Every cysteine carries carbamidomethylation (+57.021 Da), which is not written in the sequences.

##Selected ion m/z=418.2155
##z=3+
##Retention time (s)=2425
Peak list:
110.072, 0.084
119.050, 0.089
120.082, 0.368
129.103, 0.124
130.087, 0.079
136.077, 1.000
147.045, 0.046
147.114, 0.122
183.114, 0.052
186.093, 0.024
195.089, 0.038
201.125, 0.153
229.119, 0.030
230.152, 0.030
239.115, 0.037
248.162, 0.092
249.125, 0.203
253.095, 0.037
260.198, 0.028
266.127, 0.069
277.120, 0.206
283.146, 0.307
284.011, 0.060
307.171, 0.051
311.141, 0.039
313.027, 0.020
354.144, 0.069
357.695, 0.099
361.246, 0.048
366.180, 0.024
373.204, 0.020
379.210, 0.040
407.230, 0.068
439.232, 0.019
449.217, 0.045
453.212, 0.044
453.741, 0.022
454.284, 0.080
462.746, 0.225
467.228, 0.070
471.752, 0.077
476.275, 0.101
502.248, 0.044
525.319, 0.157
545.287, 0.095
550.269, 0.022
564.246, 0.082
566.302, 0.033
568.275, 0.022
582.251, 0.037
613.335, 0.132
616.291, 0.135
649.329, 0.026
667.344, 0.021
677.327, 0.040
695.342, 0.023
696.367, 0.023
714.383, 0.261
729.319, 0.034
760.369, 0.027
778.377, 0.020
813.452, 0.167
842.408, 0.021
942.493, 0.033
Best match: YFEVTHDITK
Confidence: high
Runners-up: n/a
Modifications: none
Formula: C58H85N13O18
Mass error: +8.9 ppm
Protein: Catalase (CAT, P04040)
Residues: 84-93
Species: Homo sapiens
Measured neutral mass: 1251.625 Da
Order not shown by the fragments: none
Annotation:
| m/z | ion |
|---|---|
| 136.077 | imm(Y) |
| 120.082 | imm(F) |
| 283.146 | a2+ |
| 714.383 | y6+ |
| 462.746 | y8-H2O++ |
| 277.120 | internal FE |
| 249.125 | internal FE-CO |
| 813.452 | y7+ |
| 201.125 | internal VT |
| 613.335 | y5+ |
| 129.103 | y1-H2O+ |
| 147.114 | y1+ |
| 476.275 | y4+ |
| 357.695 | y6++ |
| 545.287 | y9++ |
| 248.162 | y2+ |
| 110.072 | imm(H) |
| 130.087 | y1-NH3+ |
| 471.752 | y8++ |
| 467.228 | internal EVTH |
| 354.144 | internal THD |
| 407.230 | y7++ |
| 183.114 | internal VT-H2O |
| 307.171 | y5++ |
| 361.246 | y3+ |
| 453.212 | internal VTHD |
| 311.141 | b2+ |
| 253.095 | internal HD |
| 239.115 | internal TH |
| 942.493 | y8+ |
| 229.119 | internal EV |
| 230.152 | y2-H2O+ |
| 366.180 | internal HDI |
| 696.367 | y6-H2O+ |

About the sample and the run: The sample originates from Homo sapiens. The data were collected using HCD fragmentation.